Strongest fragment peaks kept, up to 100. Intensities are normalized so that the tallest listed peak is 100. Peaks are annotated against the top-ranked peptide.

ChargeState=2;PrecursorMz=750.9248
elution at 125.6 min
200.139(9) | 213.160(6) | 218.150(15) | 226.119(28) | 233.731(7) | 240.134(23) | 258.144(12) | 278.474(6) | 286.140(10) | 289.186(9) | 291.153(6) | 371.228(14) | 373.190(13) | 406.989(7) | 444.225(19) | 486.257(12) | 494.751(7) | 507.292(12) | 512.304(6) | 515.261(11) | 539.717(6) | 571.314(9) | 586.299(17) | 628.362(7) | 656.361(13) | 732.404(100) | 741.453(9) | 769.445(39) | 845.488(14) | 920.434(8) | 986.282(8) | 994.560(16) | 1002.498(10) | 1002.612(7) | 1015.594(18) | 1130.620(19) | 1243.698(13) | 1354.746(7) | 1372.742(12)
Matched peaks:
- 218.15: y2 +AK
- 289.19: y3 +A
- 507.29: y5 +FA
- 732.40: y7 +PQ
- 845.49: y8 +I
- 1015.59: y10 +GL
- 1130.62: y11 +D
- 1243.70: y12 +I
- 1372.74: y13 +E
- 258.14: b2 +KE
- 371.23: b3 +I
- 486.26: b4 +D
- 656.36: b6 +GL
- 769.45: b7 +I
- 994.56: b9 +PQ
- 571.31: b10++ +F
- 1354.75: b13 +AAA
- 200.14: y2-H2O
- 240.13: b2-H2O
- 628.36: a6
- 741.45: a7
- 226.12: internal PQ
- 286.14: internal IDG
- 373.19: internal PQF
- 444.23: internal PQFA
- 515.26: internal PQFAA
- 586.30: internal PQFAAA
Best candidate: KEIDGLIPQFAAAK (high, 99%)
Mods: none; Molecular formula: C69H113N17O20; Monoisotopic mass: 1499.8348 Da; Error: +0.2 ppm; Bonds covered: 11 of 13; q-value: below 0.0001; From protein: Peptidyl-prolyl cis-trans isomerase, PpiC-type (CT0203, Q8KFW7); Protein positions: 264-277; Observed mass: 1499.835 Da; Residues the ladder does not order: G5-L6, P8-Q9

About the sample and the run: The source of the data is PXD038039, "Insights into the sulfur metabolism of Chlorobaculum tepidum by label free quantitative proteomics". Taxonomy: Chlorobaculum tepidum TLS. Sample conditions: material: whole cell lysate; time: 40 hours post incubation. The peptides come from proteins digested with trypsin. The method of fragmentation was HCD.